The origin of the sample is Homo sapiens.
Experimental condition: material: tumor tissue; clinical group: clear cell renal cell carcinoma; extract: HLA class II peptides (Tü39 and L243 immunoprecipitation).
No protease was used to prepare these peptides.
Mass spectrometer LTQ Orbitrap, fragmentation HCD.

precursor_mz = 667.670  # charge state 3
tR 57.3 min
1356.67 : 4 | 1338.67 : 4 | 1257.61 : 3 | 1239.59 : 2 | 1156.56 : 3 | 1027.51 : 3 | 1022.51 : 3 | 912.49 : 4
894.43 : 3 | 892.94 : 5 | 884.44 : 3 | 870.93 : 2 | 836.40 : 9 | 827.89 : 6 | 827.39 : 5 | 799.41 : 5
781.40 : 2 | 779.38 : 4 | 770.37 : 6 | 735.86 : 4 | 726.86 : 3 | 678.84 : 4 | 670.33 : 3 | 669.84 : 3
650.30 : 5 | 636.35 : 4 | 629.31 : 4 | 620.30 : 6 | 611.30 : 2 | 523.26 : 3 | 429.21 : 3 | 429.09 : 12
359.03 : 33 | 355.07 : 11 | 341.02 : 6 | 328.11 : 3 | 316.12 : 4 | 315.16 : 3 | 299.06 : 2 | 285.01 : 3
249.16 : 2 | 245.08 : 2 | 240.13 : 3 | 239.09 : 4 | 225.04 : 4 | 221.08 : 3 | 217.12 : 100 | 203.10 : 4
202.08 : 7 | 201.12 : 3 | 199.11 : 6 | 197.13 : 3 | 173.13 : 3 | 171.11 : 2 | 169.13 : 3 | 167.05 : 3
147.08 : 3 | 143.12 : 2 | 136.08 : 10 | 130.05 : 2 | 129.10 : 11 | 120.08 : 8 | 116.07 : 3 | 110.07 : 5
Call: EKHQLYIDETVNSNIPT (0.99)
Formula: C87H137N23O31
Matched intensity: 63%
Taxon: Homo sapiens
Observed mass: 1999.988 Da
Residues the ladder does not order: E1-Q4, P16-T17
Interpreted peaks:
1356.67 : 4 b11 | 1338.67 : 4 b11-H2O | 1257.61 : 3 b10 | 1239.59 : 2 b10-H2O | 1156.56 : 3 b9 | 1027.51 : 3 b8 | 1022.51 : 3 none | 912.49 : 4 b7
894.43 : 3 none | 892.94 : 5 b15^2+ | 884.44 : 3 none | 870.93 : 2 none | 836.40 : 9 b14^2+ | 827.89 : 6 b14-NH3^2+ | 827.39 : 5 b14-H2O^2+ | 799.41 : 5 b6
781.40 : 2 b6-H2O | 779.38 : 4 b13^2+ | 770.37 : 6 b13-H2O^2+ | 735.86 : 4 b12^2+ | 726.86 : 3 b12-H2O^2+ | 678.84 : 4 b11^2+ | 670.33 : 3 b11-NH3^2+ | 669.84 : 3 b11-H2O^2+
650.30 : 5 none | 636.35 : 4 b5 | 629.31 : 4 b10^2+ | 620.30 : 6 b10-H2O^2+ | 611.30 : 2 none | 523.26 : 3 b4 | 429.21 : 3 internal-NSNI | 429.09 : 12 none
359.03 : 33 none | 355.07 : 11 none | 341.02 : 6 none | 328.11 : 3 none | 316.12 : 4 internal-NSN | 315.16 : 3 internal-TVN | 299.06 : 2 none | 285.01 : 3 none
249.16 : 2 none | 245.08 : 2 internal-DE | 240.13 : 3 b2-H2O | 239.09 : 4 none | 225.04 : 4 none | 221.08 : 3 none | 217.12 : 100 y2 | 203.10 : 4 none
202.08 : 7 internal-NS | 201.12 : 3 internal-TV | 199.11 : 6 y2-H2O | 197.13 : 3 none | 173.13 : 3 internal-TV-CO | 171.11 : 2 none | 169.13 : 3 none | 167.05 : 3 none
147.08 : 3 none | 143.12 : 2 none | 136.08 : 10 immonium Y | 130.05 : 2 none | 129.10 : 11 none | 120.08 : 8 none | 116.07 : 3 none | 110.07 : 5 immonium H